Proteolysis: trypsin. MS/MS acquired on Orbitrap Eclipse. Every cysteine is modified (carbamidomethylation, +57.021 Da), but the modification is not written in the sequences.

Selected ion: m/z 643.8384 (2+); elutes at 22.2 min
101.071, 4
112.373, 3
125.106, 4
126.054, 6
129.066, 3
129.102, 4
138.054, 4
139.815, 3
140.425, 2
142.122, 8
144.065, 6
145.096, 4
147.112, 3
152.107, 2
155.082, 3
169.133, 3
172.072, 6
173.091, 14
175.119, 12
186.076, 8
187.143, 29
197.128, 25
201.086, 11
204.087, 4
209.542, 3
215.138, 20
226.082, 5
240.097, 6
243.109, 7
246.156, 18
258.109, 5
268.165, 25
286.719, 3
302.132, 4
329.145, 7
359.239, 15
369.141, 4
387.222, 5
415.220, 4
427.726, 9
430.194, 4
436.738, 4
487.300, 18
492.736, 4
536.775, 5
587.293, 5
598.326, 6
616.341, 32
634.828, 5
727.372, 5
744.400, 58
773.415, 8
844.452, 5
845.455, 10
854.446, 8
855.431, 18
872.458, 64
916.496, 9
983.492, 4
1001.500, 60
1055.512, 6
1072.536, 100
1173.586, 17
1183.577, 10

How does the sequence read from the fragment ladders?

The precursor ion (m/z 643.8384, charge 2+) has a neutral mass of 1285.662 Da.

Beginning at water plus a proton (19.018), read the y ions from the C-terminus:
y1 175.119: +156.101 = R
y2 246.156: +71.037 = A
y3 359.239: +113.083 = L/I
y4 487.300: +128.061 = Q
y5 616.341: +129.041 = E
y6 744.400: +128.059 = Q
y7 872.458: +128.058 = Q
y8 1001.500: +129.042 = E
y9 1072.536: +71.036 = A
y10 1173.586: +101.050 = T
MH+ exceeds the last y ion by 113.08, corresponding to L/I

b ions in order from the N-terminus, measured from a proton (1.007):
b2 215.138: +214.131 = a gap that could be L/I + T
b4 415.220: +200.082 = a gap that could be A + E

Match: LTAEQQEQLAR, calculated mass 1285.663 Da. The mass differences alone cannot distinguish L from I.

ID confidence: 99%
Assignments: 101.07 Q immonium, 145.10 int. TA-CO, 155.08 int. TA-H2O, 173.09 int. TA, 175.12 y1, 187.14 a2, 197.13 b2-H2O, 201.09 int. AE, 215.14 b2, 240.10 int. EQ-H2O, 246.16 y2, 258.11 int. EQ, 268.17 b3-H2O, 302.13 int. TAE, 329.15 int. AEQ, 359.24 y3, 387.22 a4, 415.22 b4, 427.73 y7-H2O(2+), 430.19 int. TAEQ, 487.30 y4, 492.74 y8-NH3(2+), 536.78 y9(2+), 587.29 y10(2+), 598.33 y5-H2O, 616.34 y5, 634.83 parent-H2O(2+), 727.37 y6-NH3, 744.40 y6, 854.45 y7-H2O, 855.43 y7-NH3, 872.46 y7, 983.49 y8-H2O, 1001.50 y8, 1055.51 y9-NH3, 1072.54 y9, 1173.59 y10